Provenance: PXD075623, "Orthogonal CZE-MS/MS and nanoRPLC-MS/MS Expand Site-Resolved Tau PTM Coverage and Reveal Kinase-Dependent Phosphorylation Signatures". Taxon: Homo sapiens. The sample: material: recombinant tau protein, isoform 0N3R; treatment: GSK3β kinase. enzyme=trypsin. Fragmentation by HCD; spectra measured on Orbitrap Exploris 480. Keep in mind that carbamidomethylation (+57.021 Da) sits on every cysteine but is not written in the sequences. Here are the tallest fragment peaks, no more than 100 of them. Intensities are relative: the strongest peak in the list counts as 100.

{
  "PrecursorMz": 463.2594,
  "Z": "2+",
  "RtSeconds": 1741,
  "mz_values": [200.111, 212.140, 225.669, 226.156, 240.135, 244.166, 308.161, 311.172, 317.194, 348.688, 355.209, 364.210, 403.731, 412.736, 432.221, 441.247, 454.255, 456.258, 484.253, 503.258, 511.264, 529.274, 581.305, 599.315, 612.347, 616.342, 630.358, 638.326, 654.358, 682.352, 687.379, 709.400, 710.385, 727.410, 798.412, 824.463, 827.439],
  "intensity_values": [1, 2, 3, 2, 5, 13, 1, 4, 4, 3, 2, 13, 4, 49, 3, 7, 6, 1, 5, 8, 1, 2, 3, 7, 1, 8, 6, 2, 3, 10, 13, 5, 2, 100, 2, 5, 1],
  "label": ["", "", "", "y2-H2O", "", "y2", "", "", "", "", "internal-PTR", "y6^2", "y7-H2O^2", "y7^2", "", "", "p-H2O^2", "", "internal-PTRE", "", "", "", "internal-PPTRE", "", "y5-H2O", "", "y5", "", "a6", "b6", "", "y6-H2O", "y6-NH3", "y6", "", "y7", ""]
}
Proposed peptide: TPPTREPK
Match confidence: 99%
Next best: -
Modified residues: none
Calculated monoisotopic mass: 924.5029 Da
Matched intensity: 74%
Protein's organism: Homo sapiens
Neutral mass: 924.504 Da
Termini: one end was not made by the enzyme
Order taken from the database: T4-E6, P7-K8